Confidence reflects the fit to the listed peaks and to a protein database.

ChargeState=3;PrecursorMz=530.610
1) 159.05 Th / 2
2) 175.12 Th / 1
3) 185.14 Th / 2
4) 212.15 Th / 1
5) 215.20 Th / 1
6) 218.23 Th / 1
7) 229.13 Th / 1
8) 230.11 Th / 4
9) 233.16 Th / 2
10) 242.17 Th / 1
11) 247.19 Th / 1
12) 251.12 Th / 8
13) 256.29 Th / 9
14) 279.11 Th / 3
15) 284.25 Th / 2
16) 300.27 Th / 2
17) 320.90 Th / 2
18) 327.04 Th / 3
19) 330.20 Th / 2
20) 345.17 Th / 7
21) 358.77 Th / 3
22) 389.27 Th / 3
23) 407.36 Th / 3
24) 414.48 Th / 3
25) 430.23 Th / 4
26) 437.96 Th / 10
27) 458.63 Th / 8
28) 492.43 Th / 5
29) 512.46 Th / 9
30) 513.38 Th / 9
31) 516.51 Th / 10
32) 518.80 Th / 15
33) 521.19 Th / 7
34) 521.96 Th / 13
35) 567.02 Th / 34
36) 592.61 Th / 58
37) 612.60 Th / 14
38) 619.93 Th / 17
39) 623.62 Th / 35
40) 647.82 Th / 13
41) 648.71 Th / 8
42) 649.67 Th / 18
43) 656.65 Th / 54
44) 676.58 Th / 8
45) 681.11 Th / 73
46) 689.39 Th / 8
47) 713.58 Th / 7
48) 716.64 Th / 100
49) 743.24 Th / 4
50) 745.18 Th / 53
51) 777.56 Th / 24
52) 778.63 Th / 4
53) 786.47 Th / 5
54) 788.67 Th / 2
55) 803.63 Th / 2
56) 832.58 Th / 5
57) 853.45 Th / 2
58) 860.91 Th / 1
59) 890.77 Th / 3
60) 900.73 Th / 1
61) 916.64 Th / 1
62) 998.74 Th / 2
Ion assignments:
y6(2+): 358.77
y8(2+) +LS: 458.63
y9(2+) +D: 516.51
y10(2+) +T: 567.02
y11(2+) +L: 623.62
y12(2+) +D: 681.11
y14(2+) +GA: 745.18
b2 +TG: 159.05
b3 +A: 230.11
b4 +D: 345.17
b9(2+): 437.96
y7-NH3: 786.47
b4-H2O: 327.04
b14-H2O(2+): 713.58
a5: 430.23
y13(2+) or y6: 716.64
Peptide call: TGADLTDLSHVYVAK, 0.99
Elemental formula: C70H112N18O24 | Intensity explained: 50% | Backbone bonds with an ion: 8 of 14 | Species: Staphylococcus aureus | Measured neutral mass: 1588.808 Da | Order not fixed by the main ion series: L8-S9, H10-K15

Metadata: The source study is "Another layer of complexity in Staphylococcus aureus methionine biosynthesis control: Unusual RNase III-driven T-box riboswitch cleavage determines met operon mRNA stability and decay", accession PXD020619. The sample originates from Staphylococcus aureus subsp. aureus str. Newman. The sample: strain: Newman; material: cells; medium: chemically defined medium without methionine; treatment: methionine addition after methionine deprivation; dose: 10 mM methionine. The proteins underwent trypsin digestion. Fragment tolerance: 0.5 m/z.